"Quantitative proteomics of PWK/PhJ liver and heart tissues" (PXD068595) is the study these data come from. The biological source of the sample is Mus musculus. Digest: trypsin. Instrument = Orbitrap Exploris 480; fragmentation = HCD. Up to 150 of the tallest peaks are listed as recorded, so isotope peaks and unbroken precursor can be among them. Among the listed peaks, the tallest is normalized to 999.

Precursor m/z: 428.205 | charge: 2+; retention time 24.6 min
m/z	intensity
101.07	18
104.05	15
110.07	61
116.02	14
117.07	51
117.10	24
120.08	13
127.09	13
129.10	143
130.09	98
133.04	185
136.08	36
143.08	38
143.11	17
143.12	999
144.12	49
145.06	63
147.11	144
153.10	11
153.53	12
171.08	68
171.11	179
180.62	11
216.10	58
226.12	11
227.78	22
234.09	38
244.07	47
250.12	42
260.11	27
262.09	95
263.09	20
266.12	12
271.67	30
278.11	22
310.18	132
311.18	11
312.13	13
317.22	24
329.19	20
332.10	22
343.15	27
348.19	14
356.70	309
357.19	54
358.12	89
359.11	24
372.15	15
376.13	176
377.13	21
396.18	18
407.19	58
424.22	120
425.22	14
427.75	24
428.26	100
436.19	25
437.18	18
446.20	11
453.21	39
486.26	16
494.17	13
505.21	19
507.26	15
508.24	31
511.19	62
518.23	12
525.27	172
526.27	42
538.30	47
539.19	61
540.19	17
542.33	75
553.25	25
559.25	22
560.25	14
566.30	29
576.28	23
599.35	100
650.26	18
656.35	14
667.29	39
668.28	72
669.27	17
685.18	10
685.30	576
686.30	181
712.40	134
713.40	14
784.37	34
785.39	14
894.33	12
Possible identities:
- AVC[+57.0215]TNYK (high)
Calculated mass: 854.3956 Da; Share of listed intensity explained: 68%; Cleavages seen: 6 of 6; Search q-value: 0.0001; Order not fixed by the main ion series: none
Assignments:
147.11	y1
310.18	y2
424.22	y3
525.27	y4
685.30	y5
343.15	y5^2+
784.37	y6
171.11	b2
129.10	y1-H2O
130.09	y1-NH3
407.19	y3-NH3
507.26	y4-H2O
508.24	y4-NH3
667.29	y5-H2O
668.28	y5-NH3
153.10	b2-H2O
143.12	a2
216.10	int(TN)
234.09	int(C[+57.0215]T-CO)
244.07	int(C[+57.0215]T-H2O)
250.12	int(NY-CO)
260.11	int(VC[+57.0215])
262.09	int(C[+57.0215]T)
278.11	int(NY)
358.12	int(C[+57.0215]TN-H2O)
376.13	int(C[+57.0215]TN)
539.19	int(C[+57.0215]TNY)
133.04	C(cam) immonium
136.08	Y immonium
144.12	a2 13C
263.09	int(C[+57.0215]T) 13C
311.18	y2 13C
377.13	int(C[+57.0215]TN) 13C
425.22	y3 13C
526.27	y4 13C
686.30	y5 13C